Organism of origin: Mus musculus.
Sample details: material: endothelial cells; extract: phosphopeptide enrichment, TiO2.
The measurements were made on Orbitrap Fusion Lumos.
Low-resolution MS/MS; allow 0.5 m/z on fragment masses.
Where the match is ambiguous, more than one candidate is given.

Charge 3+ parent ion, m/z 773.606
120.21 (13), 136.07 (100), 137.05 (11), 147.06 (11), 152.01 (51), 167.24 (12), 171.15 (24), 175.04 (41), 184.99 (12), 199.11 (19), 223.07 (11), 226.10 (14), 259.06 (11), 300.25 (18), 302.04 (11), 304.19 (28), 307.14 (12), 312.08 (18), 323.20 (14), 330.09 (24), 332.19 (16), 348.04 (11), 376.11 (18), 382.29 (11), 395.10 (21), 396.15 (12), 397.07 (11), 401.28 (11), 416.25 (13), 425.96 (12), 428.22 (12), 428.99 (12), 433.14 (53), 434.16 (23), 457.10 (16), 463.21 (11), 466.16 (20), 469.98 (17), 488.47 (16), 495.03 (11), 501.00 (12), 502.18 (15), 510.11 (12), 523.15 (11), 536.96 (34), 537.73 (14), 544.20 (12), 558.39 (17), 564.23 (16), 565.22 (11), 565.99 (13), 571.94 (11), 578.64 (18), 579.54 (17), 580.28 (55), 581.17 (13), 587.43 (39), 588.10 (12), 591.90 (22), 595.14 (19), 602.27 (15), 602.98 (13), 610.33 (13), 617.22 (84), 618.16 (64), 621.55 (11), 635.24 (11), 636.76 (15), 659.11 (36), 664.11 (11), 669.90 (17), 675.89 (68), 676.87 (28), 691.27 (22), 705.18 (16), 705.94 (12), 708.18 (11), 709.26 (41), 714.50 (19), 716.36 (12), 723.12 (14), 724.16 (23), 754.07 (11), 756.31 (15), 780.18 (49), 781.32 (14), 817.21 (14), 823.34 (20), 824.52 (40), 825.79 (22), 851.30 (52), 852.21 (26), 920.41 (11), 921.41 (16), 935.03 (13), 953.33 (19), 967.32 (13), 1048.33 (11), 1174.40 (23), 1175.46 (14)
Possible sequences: {"RFPTDYAS[Phospho]T[Phospho]S[Phospho]EDEFGSNR": "near certain"}
Mods: phosphorylation on S8, phosphorylation on T9 and phosphorylation on S10; Monoisotopic mass: 2317.7967 Da; Matched intensity: 32%; Species: Mus musculus; Observed mass: 2317.796 Da; Stretches of unproven order: R1-F2, P3-T4, S8-S10, E11-D12, S16-N17
Matched peaks: Y immonium 136.07, y_1 175.04, b_2 304.19, y_3 376.11, y_4 433.14, b_4 502.18, y_5 580.28, y_5 M+1 581.17, b_5 617.22, y_6-H2O 691.27, y_6 709.26, b_6 780.18, b_6 M+1 781.32, a_7 823.34, b_7 851.30, b_7 M+1 852.21, b_8-H3PO4 920.41, y_8 953.33